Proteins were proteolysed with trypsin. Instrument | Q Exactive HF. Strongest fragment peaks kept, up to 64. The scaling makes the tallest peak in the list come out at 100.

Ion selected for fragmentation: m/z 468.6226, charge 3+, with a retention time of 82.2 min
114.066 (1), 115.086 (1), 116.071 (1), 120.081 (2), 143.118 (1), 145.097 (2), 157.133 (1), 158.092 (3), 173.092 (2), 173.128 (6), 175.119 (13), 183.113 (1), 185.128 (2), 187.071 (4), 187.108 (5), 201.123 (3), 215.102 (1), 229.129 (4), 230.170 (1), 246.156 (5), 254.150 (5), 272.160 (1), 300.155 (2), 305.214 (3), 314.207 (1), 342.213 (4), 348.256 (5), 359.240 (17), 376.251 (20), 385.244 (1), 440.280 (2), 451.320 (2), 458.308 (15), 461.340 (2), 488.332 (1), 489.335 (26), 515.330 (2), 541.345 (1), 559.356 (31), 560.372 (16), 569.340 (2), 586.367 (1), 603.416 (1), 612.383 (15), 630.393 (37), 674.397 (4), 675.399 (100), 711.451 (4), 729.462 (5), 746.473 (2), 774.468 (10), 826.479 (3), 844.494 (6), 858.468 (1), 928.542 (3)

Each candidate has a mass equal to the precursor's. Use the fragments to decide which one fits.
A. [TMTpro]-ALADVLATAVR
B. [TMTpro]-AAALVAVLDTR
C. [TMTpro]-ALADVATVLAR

C, i.e. [TMTpro]-ALADVATVLAR.

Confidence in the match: almost certain
Peak identities: y1+ = 175.119, y2+ = 246.156, y3+ = 359.240, y4+ = 458.308, y5+ = 559.356, y6+ = 630.393, y7+ = 729.462, y8+ = 844.494, b1+ = 376.251, b2+ = 489.335, b3+ = 560.372, b4+ = 675.399, b5+ = 774.468, y1-NH3+ = 158.092, y2-NH3+ = 229.129, y3-NH3+ = 342.213, y5-H2O+ = 541.345, y6-H2O+ = 612.383, y7-H2O+ = 711.451, y8-H2O+ = 826.479, b7-H2O+ = 928.542, a1+ = 348.256, a2+ = 461.340, a5+ = 746.473, internal-AT-CO = 145.097, internal-LA-CO = 157.133, internal-AT = 173.092, internal-TV-CO = 173.128, internal-TV-H2O = 183.113, internal-LA = 185.128, internal-AD = 187.071, internal-DV-CO = 187.108, internal-TV = 201.123, internal-DV = 215.102, internal-VAT-H2O = 254.150, internal-VAT = 272.160, internal-LAD = 300.155, internal-TVL = 314.207, internal-ATVL = 385.244, tag ion = 305.214